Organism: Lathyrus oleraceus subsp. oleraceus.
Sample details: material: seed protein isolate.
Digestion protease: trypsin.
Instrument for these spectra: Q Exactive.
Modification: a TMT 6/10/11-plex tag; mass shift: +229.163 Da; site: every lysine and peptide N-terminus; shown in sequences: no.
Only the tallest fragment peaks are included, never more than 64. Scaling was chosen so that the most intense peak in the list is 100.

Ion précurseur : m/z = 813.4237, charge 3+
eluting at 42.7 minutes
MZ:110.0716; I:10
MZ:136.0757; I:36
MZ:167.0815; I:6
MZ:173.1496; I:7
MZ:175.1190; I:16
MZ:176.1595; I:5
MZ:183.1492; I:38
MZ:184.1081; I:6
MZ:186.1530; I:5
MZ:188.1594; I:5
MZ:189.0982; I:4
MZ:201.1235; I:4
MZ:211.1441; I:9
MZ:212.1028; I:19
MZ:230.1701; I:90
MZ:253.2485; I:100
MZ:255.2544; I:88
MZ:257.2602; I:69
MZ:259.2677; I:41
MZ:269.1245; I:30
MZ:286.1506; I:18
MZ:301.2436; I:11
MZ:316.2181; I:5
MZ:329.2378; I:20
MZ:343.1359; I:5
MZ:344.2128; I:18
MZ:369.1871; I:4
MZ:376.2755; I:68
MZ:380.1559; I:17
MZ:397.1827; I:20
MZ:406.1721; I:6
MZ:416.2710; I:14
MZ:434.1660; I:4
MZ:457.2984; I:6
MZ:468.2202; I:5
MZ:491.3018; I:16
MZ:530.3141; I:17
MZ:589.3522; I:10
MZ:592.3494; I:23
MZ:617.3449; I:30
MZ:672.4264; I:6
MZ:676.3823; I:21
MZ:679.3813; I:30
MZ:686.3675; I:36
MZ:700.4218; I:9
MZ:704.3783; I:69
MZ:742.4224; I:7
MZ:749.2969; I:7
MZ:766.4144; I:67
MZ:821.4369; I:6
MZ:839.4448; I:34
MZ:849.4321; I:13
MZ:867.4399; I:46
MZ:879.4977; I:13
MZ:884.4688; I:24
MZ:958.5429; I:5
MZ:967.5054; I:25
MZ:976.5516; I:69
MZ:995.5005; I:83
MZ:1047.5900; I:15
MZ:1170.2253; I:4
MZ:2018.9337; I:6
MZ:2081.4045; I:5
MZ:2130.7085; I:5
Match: VSNSSYQPNGQAPISSTDK - firm
Chemical formula: C98[13C]8H170N26[15N]2O37
Monoisotopic mass: 2437.2491 Da
Mass error: +0.1 ppm
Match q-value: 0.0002
Measured neutral mass: 2437.249 Da
Order taken from the database: P8-Q11
Fragment ions: {"tag ion": 230.1701, "b7": 995.5005, "b5": 704.3783, "y7": 976.5516, "y1": 376.2755, "y5": 766.4144, "b6": 867.4399, "internal-PI-CO": 183.1492, "b5-H2O": 686.3675, "Imm-Y": 136.0757, "a6": 839.4448, "b4": 617.3449, "y4": 679.3813, "internal-PNG": 269.1245, "a7": 967.5054, "y3": 592.3494, "a5": 676.3823, "internal-QPNG": 397.1827, "b1": 329.2378, "internal-PN": 212.1028, "b3": 530.3141, "y2": 491.3018, "y8": 1047.5900, "b2": 416.2710, "y6": 879.4977, "b6-H2O": 849.4321, "a1": 301.2436, "a4": 589.3522, "internal-PI": 211.1441, "internal-PN-CO": 184.1081, "y7-H2O": 958.5429, "internal-PNGQA": 468.2202, "internal-IS": 201.1235}